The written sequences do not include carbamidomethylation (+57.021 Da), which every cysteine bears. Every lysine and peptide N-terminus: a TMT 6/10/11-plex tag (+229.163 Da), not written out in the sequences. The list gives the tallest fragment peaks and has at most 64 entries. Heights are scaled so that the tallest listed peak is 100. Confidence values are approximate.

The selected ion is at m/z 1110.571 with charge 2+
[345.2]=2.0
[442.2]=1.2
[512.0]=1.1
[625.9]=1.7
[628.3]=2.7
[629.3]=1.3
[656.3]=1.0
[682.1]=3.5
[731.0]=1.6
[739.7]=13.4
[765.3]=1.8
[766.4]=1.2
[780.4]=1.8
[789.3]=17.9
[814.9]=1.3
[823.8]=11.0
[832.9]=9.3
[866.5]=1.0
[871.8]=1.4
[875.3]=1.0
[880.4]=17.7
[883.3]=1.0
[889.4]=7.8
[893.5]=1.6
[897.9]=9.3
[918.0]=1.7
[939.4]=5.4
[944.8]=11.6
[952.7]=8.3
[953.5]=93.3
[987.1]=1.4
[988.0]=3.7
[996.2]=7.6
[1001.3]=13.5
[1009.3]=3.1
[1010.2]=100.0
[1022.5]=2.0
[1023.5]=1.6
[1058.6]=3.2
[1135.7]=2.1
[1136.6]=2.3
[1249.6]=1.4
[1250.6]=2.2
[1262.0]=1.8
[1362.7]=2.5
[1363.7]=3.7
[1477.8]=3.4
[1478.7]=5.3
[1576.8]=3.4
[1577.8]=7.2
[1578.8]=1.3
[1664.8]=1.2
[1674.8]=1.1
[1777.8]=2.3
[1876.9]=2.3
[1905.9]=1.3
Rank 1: DAPDHQELNLDVSLQLPS
Confidence: confident, 99%
Other contenders: -
Formula: C93[13C]4H155N24[15N]O34; Intensity explained: 25%; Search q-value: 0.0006; Taxon: Homo sapiens; Residues the ladder does not order: A2-D4, H5-L8, L14-Q15, L16-S18
Assigned peaks: b1 345.2 | b4 628.3 | b4 M+1 629.3 | b10(2+) 682.1 | b11(2+) 739.7 | b12(2+) 789.3 | b13-H2O(2+) or b13-NH3(2+) 823.8 | b13(2+) 832.9 | b14-H2O(2+) or b14-NH3(2+) 880.4 | b15(2+) 952.7 | b8 1135.7 | b9 1249.6 | b10 1362.7 | b11 1477.8 | b12 1576.8 | a15 1876.9

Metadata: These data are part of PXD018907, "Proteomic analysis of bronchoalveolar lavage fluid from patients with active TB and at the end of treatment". This sample is of Homo sapiens origin. Recorded for this sample: material: bronchoalveolar lavage fluid supernatant; mixed groups: active TB pretreatment and end of treatment in one TMT set; extract: albumin and IgG depleted, C18 StageTip fractionated peptides; fraction: fraction 3. Proteins were cut into peptides with trypsin. Data were collected with CID fragmentation on Orbitrap Fusion Lumos. Low-resolution MS/MS; allow 0.5 m/z on fragment masses.